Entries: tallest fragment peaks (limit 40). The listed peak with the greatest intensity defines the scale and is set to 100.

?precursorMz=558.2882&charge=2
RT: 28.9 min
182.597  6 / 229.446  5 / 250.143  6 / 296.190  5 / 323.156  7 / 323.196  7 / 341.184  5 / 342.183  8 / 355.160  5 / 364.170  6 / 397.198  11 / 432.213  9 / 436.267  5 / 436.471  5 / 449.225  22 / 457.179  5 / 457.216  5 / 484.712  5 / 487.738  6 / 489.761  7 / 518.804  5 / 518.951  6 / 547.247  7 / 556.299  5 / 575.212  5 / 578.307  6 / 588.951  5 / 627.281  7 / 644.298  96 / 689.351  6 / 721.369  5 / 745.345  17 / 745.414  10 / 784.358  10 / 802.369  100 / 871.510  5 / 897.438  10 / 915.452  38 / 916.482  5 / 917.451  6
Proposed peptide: SGLLTDPEQR
Confidence: 0.75
Could also be: SLGLTDPEQR (0.05)
Peaks accounted for (top candidate): 355.160 [int PEQ], 364.170 [y6-H2O++], 432.213 [y3], 627.281 [y5-NH3], 644.298 [y5], 745.345 [y6]

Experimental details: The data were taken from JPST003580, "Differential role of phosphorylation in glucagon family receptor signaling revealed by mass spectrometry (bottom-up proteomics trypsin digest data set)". Species sampled: Homo sapiens. Sample conditions: strain: FreeStyle 293-F; material: cells; treatment: GIP (1-42); dose: 1 µM; time: 10 min. Protein digestion was performed with trypsin.